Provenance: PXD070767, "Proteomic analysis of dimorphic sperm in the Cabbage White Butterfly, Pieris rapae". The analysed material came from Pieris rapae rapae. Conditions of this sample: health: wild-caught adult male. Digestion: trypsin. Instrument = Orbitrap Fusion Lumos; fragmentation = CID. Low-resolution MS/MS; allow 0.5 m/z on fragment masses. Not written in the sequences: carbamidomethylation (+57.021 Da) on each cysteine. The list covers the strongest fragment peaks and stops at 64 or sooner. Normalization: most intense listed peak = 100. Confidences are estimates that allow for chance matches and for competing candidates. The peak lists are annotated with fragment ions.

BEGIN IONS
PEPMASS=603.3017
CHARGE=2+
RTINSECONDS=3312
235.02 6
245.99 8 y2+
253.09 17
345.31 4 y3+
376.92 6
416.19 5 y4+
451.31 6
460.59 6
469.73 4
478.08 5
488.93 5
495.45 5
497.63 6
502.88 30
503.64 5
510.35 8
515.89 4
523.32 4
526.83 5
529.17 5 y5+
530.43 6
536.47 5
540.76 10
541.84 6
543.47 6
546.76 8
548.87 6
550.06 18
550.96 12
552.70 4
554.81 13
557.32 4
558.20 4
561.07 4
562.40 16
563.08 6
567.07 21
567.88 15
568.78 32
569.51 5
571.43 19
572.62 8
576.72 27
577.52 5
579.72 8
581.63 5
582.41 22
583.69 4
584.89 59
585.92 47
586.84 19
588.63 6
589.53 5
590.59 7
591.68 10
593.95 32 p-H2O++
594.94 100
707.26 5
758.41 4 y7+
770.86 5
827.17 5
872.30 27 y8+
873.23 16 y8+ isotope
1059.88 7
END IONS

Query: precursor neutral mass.
1204.589 Da, obtained as 2 × (m/z − 1.00728).

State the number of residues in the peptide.
A total of 10 residues.

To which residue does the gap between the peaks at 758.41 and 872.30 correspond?
The spacing of 113.89 matches asparagine (N), whose residue mass is 114.04.

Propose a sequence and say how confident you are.
WM[Oxidation]NNDIAVVK - 0.99